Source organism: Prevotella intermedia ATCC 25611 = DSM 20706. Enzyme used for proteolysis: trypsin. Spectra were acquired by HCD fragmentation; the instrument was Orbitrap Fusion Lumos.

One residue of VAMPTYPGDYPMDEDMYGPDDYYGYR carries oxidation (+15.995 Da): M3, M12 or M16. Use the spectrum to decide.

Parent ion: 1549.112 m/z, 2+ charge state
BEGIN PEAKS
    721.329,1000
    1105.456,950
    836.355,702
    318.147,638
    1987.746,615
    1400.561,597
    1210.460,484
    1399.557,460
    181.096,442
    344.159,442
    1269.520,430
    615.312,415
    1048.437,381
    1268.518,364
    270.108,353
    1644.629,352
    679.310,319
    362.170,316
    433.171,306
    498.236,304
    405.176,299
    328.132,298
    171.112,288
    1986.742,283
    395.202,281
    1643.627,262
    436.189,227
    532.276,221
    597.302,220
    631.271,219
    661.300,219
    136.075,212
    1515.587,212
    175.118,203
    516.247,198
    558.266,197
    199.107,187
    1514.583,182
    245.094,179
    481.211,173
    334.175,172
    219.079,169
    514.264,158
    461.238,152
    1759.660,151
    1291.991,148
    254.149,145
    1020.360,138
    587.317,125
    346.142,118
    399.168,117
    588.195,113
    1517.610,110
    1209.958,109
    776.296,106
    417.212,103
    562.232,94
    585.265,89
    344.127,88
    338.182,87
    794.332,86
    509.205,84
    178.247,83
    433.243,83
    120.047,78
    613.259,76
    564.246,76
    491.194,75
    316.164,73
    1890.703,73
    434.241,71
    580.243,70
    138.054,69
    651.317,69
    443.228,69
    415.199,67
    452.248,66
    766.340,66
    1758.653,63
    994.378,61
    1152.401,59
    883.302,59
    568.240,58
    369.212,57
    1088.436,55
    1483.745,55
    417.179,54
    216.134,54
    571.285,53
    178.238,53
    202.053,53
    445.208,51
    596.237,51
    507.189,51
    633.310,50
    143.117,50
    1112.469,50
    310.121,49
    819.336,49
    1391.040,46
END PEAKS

Assigned site M3: VAM(ox)PTYPGDYPMDEDMYGPDDYYGYR. Fits M3, not M12: b(3) at 318.147, b(6) at 679.310 and y(16) at 1986.742. The observation of b(3) at 318.147, b(6) at 679.310 and y(11) at 1399.557 is consistent with M3 and inconsistent with M16.

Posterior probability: 99%
What each peak is: 175.118 y(1), 338.182 y(2), 395.202 y(3), 558.266 y(4), 721.329 y(5), 836.355 y(6), 1048.437 y(8), 1105.456 y(9), 1268.518 y(10), 1399.557 y(11), 1514.583 y(12), 1643.627 y(13), 1758.653 y(14), 1986.742 y(16), 1209.958 y(20)^2, 171.112 b(2), 318.147 b(3), 415.199 b(4), 516.247 b(5), 679.310 b(6), 819.336 y(6)-NH3, 1088.436 y(9)-NH3, 254.149 b(3)-CH4SO, 452.248 b(5)-CH4SO, 498.236 b(5)-H2O, 615.312 b(6)-CH4SO, 661.300 b(6)-H2O, 143.117 a(2), 651.317 a(6), 181.096 PT-H2O internal, 199.107 PT internal, 219.079 AM(ox) internal, 245.094 M(ox)P internal, 270.108 PGD internal, 328.132 M(ox)PT-H2O internal, 344.127 PMD internal, 344.159 PTY-H2O internal, 346.142 M(ox)PT internal, 362.170 PTY internal, 417.179 AM(ox)PT internal, 433.171 YPGD internal, 507.189 DYPM internal, 509.205 M(ox)PTY internal, 588.195 PMDED internal, 631.271 PTYPGD internal, 136.075 Imm-Y, 1269.520 y(10)+i, 1400.561 y(11)+i, 1515.587 y(12)+i, 1644.629 y(13)+i, 1987.746 y(16)+i